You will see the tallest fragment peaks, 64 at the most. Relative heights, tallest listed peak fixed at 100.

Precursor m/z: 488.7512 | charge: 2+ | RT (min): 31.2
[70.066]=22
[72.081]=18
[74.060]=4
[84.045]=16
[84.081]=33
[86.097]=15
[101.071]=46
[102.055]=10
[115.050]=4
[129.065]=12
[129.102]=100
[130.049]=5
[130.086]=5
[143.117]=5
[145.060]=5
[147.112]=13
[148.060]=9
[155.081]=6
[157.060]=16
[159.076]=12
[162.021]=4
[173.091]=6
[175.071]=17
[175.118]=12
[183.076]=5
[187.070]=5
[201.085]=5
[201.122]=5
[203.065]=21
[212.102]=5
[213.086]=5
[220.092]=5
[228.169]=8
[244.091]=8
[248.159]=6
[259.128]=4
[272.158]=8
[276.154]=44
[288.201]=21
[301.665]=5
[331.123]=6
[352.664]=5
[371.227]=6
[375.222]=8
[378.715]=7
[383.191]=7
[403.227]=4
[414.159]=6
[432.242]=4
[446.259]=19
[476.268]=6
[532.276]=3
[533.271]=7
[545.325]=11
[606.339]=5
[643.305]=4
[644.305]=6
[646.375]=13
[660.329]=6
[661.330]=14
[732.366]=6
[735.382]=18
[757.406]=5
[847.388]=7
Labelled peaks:
mz,ion
148.060,y1 +E
276.154,y2 +K
375.222,y3 +V
446.259,y4 +A
545.325,y5 +V
646.375,y6 +T
203.065,b2 +SD
331.123,b3 +Q
130.049,y1-H2O
259.128,y2-NH3
757.406,y7-NH3
378.715,y7-H2O++
414.159,b4-H2O
175.071,a2
272.158,internal TVA
371.227,internal TVAV
72.081,immonium V
74.060,immonium T
84.045,immonium E-H2O
84.081,immonium K-NH3
101.071,immonium Q
102.055,immonium E
Sequence: SDQTVAVKE (confident, 99%)
PTMs: none
Elemental formula: C40H69N11O17
Matched intensity: 43%
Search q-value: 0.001
Cleavage: one end was not made by the enzyme
Residues whose order the peaks leave open: S1-D2

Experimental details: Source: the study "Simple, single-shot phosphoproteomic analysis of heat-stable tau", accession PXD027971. The study's record names Macaca mulatta and Rattus norvegicus. Sample conditions: material: dorsolateral prefrontal cortex; time: 15.5 years of age; age group: young; extract: heat-stable fraction, total lysate (unenriched). enzyme=trypsin. Instrument | Q Exactive.